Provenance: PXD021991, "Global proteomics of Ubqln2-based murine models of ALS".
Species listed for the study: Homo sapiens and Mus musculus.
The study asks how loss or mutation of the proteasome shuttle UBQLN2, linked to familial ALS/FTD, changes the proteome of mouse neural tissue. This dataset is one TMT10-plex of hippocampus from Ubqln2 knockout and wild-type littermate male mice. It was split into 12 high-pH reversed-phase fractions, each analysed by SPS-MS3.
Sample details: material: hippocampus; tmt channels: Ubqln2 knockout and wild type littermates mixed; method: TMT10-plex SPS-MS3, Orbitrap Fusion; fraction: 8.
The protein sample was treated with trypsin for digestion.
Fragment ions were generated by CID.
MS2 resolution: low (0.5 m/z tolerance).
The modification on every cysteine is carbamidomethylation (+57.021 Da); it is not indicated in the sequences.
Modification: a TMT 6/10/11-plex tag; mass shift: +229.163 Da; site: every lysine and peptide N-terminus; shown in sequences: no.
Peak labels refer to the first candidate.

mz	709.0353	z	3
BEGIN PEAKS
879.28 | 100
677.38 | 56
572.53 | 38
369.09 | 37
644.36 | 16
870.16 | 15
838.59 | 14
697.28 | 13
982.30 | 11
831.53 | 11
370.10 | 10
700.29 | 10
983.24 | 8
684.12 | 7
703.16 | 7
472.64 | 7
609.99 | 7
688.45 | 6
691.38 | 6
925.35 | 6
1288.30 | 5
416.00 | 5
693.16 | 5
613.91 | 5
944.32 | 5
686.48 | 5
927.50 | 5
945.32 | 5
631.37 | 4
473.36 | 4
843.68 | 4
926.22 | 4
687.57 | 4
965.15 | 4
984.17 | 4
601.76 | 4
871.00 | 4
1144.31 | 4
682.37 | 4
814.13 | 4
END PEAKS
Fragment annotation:
ion	m/z
y3	369.09
y9	925.35
y10	982.30
b6	831.53
b7	944.32
b9²⁺	572.53
b11²⁺	644.36
b16²⁺	879.28
b16-H2O²⁺	870.16
prec-H2O³⁺	703.16
y3 iso1	370.10
y9 iso1	926.22
y10 iso1	983.24
Plausible peptides:
1) M(ox)AQALALQAGSPEDGAPPR, probability 0.90
PTMs: oxidation on M1
Matched intensity: 57%
Backbone bonds with an ion: 6 of 18
Source protein: Liprin-alpha-3 (Ppfia3, P60469)
Protein's organism: Mus musculus
Neutral mass: 2124.084 Da
Order taken from the database: M1-A6, Q8-A9, P12-A16, P17-R19